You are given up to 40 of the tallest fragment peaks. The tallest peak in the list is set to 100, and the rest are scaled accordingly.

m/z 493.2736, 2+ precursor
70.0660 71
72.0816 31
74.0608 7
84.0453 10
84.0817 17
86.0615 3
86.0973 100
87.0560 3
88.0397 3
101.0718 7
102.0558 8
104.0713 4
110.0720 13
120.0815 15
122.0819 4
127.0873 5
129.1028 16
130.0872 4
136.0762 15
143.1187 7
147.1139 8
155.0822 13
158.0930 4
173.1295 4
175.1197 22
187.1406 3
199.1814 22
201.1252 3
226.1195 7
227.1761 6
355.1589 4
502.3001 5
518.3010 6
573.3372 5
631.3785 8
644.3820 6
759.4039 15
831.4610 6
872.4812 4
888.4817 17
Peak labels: imm. L/I at 86.0973; imm. P at 70.0660; y1 at 175.1197; y8 at 888.4817; b2 at 155.0822; imm. E-H2O at 84.0453; y5 at 631.3785; imm. E at 102.0558; b3 at 226.1195; imm. T at 74.0608; y4 at 518.3010; y7 at 831.4610; a2 at 127.0873; b4 at 355.1589; y1-NH3 at 158.0930
Rank 1: PGAELTLER
Certainty: very strong
Competing matches: nothing close
PTMs: none | Formula: C42H72N12O15 | Intensity explained: 56% | Backbone bonds with an ion: 6 of 8 | Neutral mass: 984.533 Da | Order not shown by the fragments: T6-E8

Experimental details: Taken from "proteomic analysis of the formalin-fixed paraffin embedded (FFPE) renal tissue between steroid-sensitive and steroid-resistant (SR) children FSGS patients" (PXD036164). The sample originates from Homo sapiens. Sample details: material: kidney biopsy, formalin-fixed paraffin-embedded; clinical group: focal segmental glomerulosclerosis (children). The sample was digested using trypsin. Spectra from Q Exactive HF, fragmentation method HCD.